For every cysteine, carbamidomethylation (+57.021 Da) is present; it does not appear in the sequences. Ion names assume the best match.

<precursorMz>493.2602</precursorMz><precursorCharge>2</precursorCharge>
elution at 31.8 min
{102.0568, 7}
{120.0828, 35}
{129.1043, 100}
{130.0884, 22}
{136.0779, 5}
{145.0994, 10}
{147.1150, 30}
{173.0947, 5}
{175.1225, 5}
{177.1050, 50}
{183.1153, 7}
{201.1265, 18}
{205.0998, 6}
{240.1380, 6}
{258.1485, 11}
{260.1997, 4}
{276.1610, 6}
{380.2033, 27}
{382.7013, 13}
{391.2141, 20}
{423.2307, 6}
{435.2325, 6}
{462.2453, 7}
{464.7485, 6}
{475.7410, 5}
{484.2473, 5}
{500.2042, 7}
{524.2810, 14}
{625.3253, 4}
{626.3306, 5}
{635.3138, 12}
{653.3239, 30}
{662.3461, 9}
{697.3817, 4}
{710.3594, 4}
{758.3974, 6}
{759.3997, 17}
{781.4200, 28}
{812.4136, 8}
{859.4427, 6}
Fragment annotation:
ion	m/z
y1	147.12
y2	276.16
y3	423.23
y4	524.28
y5	653.32
y6	781.42
y6 2+	391.21
y7 2+	464.75
b2	205.10
b4	462.25
b6	710.36
y1-H2O	129.10
y1-NH3	130.09
y2-H2O	258.15
y5-H2O	635.31
y6-NH3 2+	382.70
a2	177.11
immonium E	102.06
immonium F	120.08
Sequences that fit:
1) GFKETFEK [near certain, 99%]
Intensity explained: 70%
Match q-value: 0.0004
From protein: Diaminopimelate decarboxylase (lysA, A0A1D2KJ48)
Residues: 47-54
Organism: Brochothrix thermosphacta
Precursor neutral mass: 984.506 Da
Order taken from the database: none

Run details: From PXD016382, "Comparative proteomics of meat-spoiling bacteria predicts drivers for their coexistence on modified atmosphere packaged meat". Sample conditions: material: bacterial cells; medium: meat simulation medium; time: exponential growth phase. Protease: trypsin. Spectra were acquired by HCD fragmentation; the instrument was Q Exactive HF-X.